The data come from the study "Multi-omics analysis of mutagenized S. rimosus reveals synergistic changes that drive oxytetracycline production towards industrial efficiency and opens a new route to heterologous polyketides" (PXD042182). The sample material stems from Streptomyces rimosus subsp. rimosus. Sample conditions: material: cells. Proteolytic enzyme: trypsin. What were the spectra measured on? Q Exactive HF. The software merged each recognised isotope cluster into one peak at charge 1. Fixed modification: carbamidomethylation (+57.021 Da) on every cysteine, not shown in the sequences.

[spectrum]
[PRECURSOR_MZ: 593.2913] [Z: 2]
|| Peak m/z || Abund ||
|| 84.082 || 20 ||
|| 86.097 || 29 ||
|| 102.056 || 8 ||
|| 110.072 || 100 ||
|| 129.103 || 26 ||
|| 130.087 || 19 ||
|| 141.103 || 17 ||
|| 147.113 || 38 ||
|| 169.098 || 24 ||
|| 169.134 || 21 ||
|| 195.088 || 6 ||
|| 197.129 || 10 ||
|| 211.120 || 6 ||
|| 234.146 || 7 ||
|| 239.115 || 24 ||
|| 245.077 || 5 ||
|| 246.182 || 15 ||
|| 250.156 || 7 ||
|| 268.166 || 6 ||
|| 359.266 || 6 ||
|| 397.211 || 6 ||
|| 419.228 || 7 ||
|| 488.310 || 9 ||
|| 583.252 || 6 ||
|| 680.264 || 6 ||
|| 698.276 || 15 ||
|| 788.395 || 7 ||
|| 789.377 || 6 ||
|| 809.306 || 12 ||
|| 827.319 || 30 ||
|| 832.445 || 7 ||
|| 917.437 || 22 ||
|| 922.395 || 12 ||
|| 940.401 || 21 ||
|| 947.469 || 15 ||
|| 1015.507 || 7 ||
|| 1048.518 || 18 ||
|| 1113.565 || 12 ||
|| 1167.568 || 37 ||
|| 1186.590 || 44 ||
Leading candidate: HTDSAADELVK
Certainty: 99%
PTMs: none | Chemical formula: C49H80N14O20 | Precursor mass error: +0.6 ppm | Intensity explained: 64% | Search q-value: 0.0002 | Species: Streptomyces rimosus | Observed mass: 1184.568 Da | Order not shown by the fragments: S4-A6
Labelled peaks:
147.11,y1
246.18,y2
359.27,y3
488.31,y4
832.45,y8
947.47,y9
1048.52,y10
239.12,b2
583.25,b6
698.28,b7
827.32,b8
940.40,b9
129.10,y1-18
130.09,y1-17
680.26,b7-18
809.31,b8-18
922.40,b9-18
211.12,a2
245.08,DE internal
84.08,imm(K-17)
86.10,imm(L/I)
102.06,imm(E)
110.07,imm(H)